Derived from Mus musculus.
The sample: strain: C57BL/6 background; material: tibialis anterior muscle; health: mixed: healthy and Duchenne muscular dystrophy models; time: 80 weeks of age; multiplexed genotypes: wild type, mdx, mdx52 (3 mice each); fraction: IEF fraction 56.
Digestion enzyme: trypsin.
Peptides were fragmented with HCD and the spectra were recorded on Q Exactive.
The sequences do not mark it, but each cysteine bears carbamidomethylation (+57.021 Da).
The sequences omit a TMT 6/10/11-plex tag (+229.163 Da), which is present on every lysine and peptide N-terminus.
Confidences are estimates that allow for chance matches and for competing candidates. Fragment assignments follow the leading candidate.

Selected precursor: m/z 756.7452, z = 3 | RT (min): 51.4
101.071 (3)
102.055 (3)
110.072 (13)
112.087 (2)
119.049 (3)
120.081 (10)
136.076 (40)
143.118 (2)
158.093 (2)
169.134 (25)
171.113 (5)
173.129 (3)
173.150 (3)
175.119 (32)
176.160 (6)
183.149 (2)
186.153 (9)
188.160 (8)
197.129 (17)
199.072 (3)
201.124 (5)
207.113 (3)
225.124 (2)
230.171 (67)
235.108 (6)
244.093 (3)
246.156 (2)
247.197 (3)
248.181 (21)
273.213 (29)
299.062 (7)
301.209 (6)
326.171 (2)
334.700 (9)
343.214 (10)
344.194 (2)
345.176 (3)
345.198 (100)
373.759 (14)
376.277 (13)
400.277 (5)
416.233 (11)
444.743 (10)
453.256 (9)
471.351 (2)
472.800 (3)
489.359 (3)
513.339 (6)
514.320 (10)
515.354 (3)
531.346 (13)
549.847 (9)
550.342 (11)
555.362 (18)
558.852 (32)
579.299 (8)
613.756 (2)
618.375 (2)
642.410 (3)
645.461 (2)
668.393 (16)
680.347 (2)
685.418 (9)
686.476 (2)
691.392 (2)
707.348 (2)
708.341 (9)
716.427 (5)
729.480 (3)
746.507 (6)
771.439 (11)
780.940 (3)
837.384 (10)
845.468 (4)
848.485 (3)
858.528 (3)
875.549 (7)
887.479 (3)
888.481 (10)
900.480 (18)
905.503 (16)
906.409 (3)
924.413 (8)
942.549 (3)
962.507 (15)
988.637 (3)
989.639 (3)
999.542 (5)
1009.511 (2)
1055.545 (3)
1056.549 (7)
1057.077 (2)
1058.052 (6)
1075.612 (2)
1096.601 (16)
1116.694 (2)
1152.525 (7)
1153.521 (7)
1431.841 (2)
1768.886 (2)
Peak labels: y(1) (175.119) | y(3) (645.461) | y(4) (746.507) | y(4)++ (373.759) | y(5) (875.549) | y(6) (988.637) | y(7) (1116.694) | y(7)++ (558.852) | y(10) (1431.841) | y(10)++ (716.427) | y(11)++ (780.940) | y(12)++ (845.468) | y(14)++ (962.507) | b(1) (345.198) | b(2) (416.233) | b(3) (579.299) | b(4) (708.341) | b(5) (837.384) | b(6) (924.413) | b(8) (1152.525) | y(1)-NH3 (158.093) | y(2)-NH3 (515.354) | y(4)-NH3 (729.480) | y(5)-NH3 (858.528) | y(7)-H2O++ (549.847) | y(7)-NH3++ (550.342) | b(6)-H2O (906.409) | a(4) (680.347) | imm Q (101.071) | imm E (102.055) | imm R-NH3 (112.087) | imm Y (136.076) | cleaved tag (230.171) | y(6) iso1 (989.639) | b(8) iso1 (1153.521)
Candidate: N(deam)AYEESLDQLETLKR (prob. 0.99)
Modifications: deamidation on N1
Elemental formula: C93[13C]8H164N22[15N]2O34
Mass error: +3.8 ppm
Explained intensity: 49%
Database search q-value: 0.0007
Neutral mass: 2267.214 Da